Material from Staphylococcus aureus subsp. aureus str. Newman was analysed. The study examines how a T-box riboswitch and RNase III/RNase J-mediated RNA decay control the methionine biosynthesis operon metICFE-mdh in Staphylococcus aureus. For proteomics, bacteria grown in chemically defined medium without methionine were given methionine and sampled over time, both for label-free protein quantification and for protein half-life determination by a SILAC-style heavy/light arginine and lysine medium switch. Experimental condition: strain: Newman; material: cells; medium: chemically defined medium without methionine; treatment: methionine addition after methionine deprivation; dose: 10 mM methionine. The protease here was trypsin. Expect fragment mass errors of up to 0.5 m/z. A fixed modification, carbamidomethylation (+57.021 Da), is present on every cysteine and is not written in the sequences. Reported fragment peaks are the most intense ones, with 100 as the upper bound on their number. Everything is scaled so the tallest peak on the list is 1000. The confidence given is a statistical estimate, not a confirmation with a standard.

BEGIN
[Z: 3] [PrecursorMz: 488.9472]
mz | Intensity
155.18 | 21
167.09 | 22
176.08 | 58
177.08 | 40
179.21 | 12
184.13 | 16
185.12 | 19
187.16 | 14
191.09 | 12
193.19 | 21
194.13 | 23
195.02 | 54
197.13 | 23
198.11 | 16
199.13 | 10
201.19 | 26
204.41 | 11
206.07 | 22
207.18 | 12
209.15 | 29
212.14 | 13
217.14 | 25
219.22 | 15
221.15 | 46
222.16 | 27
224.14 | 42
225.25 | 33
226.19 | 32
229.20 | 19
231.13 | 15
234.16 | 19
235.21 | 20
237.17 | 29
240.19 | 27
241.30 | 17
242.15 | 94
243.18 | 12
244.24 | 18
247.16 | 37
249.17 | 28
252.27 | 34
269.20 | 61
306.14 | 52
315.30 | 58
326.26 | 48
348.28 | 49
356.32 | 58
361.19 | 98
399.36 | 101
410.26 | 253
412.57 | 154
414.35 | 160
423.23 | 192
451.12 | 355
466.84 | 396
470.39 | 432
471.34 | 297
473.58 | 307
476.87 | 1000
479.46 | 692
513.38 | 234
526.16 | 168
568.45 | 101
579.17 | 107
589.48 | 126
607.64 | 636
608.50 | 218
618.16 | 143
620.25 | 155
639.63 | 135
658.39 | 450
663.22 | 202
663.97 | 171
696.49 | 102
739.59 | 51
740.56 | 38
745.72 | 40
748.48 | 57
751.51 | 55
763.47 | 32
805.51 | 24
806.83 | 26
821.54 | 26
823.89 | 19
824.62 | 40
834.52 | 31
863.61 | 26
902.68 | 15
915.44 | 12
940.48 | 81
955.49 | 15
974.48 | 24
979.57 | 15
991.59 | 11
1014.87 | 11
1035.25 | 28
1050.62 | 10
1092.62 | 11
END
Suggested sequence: VSQVVQQQQLTAK[Label:13C(6)15N(2)]
Certainty: 0.99
Mods: a heavy SILAC label on K13
Formula: C56[13C]6H109N17[15N]2O21
Calculated mass: 1463.8187 Da
Bond coverage: 8 of 12
Order not shown by the fragments: V1-Q3, Q9-T11
Assigned peaks:
- 155.18: y1 +K[Label:13C(6)15N(2)]
- 568.45: y5
- 696.49: y6 +Q
- 824.62: y7 +Q
- 412.57: y7++
- 476.87: y8++ +Q
- 526.16: y9++ +V
- 315.30: b3 +VSQ
- 414.35: b4 +V
- 620.25: b11++
- 423.23: y4-NH3
- 751.51: b7-H2O
- 513.38: b5 or b9++